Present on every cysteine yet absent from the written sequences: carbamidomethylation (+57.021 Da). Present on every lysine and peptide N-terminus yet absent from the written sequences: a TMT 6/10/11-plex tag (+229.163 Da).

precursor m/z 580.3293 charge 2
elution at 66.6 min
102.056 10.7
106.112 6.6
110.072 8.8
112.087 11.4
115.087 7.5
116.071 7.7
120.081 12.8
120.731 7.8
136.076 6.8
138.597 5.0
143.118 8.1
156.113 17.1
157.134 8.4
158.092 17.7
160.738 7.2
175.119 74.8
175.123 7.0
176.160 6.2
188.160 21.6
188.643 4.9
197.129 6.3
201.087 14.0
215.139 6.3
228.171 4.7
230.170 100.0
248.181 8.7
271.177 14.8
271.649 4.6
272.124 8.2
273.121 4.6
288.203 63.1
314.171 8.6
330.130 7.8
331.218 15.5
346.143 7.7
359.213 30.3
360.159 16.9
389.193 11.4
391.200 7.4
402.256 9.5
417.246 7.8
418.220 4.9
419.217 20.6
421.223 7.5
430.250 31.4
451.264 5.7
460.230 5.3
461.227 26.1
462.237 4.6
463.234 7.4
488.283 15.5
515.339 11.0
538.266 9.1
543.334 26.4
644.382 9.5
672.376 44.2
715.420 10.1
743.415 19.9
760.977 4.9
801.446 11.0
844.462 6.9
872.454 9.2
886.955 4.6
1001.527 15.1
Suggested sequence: EAELAELR, probability 0.95
Modifications: only the fixed ones; Chemical formula: C47[13C]4H87N12[15N]O17; Precursor mass error: -0.6 ppm; Cleavages seen: 6 of 7; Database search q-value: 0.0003; Taxon: Drosophila melanogaster; Measured neutral mass: 1158.644 Da
Ion assignments:
Imm-E	102.056
Imm-R-NH3	112.087
y1-NH3	158.092
y1	175.119
whole tag	230.170
y2-NH3	271.177
y2	288.203
internal AEL	314.171
a1	331.218
b1	359.213
a2	402.256
y3	417.246
b2	430.250
y4	488.283
a4	644.382
b4	672.376
a5	715.420
b5	743.415
y7	801.446
a6	844.462
b6	872.454

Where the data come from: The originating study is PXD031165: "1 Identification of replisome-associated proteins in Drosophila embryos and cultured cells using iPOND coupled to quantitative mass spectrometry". The biological source of the sample is Drosophila melanogaster. Experimental condition: material: whole embryos; time: 3-5 h after egg laying (post-MZT); extract: iPOND streptavidin pull-down of EdU-labelled nascent chromatin; multiplexed conditions: EdU pulse and thymidine chase replicates. Digestion enzyme: trypsin. The technique used to fragment the peptides was HCD.